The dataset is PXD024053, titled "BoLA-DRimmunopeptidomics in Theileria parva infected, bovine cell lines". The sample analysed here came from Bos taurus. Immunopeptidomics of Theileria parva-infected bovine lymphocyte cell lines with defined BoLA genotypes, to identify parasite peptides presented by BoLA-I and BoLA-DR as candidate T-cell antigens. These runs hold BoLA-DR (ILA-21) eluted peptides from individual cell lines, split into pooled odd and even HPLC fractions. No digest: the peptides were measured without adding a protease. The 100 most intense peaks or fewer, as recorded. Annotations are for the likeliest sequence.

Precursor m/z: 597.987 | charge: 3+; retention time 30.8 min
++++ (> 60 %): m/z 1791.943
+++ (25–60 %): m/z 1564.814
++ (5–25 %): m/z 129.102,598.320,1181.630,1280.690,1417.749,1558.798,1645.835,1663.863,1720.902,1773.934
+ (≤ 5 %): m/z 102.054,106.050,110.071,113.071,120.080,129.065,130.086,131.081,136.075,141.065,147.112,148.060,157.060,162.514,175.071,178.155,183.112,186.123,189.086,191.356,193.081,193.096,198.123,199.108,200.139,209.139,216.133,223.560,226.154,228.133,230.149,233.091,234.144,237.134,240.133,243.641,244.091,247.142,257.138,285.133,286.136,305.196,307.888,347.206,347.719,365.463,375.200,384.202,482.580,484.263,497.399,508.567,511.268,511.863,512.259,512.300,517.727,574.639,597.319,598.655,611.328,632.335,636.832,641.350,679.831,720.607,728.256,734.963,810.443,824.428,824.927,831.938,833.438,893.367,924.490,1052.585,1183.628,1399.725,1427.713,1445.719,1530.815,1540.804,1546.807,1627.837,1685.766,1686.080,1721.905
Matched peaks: 147.11 -> y1 +K | 234.14 -> y2 +S | 810.44 -> y7 | 924.49 -> y8 +N | 1052.59 -> y9 +K | 1181.63 -> y10 +E | 1280.69 -> y11 +V | 1417.75 -> y12 +H | 1564.81 -> y13 +F | 1720.90 -> y15 +GV | 129.07 -> b2 +AG | 228.13 -> b3 +V | 375.20 -> b4 +F | 512.26 -> b5 +H | 611.33 -> b6 +V | 1445.72 -> b13 | 1558.80 -> b14 +I | 1645.84 -> b15 +S | 129.10 -> y1-H2O | 130.09 -> y1-NH3 | 216.13 -> y2-H2O | 632.34 -> y11-NH3++ | 1399.73 -> y12-H2O | 1546.81 -> y13-H2O | 1427.71 -> b13-H2O | 1540.80 -> b14-H2O | 1627.84 -> b15-H2O | 200.14 -> a3 | 347.21 -> a4 | 484.26 -> a5 | 1530.82 -> a14 | 1791.94 -> prec | 209.14 -> internal HV-CO | 237.13 -> internal HV | 247.14 -> internal VF | 257.14 -> internal FH-CO | 285.13 -> internal FH | 384.20 -> internal VFH | 102.05 -> imm E | 110.07 -> imm H | 120.08 -> imm F | 136.08 -> imm Y | 286.14 -> internal FH 13C | 1721.91 -> y15 13C
Call: AGVFHVEKNGRYSISK
Estimated probability: 99%
Modifications: none
Molecular formula: C80H126N24O23
Intensity explained: 84%
Backbone bonds with an ion: 12 of 15
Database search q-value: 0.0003
Protein's organism: Bos taurus
Residues the ladder does not order: G10-S13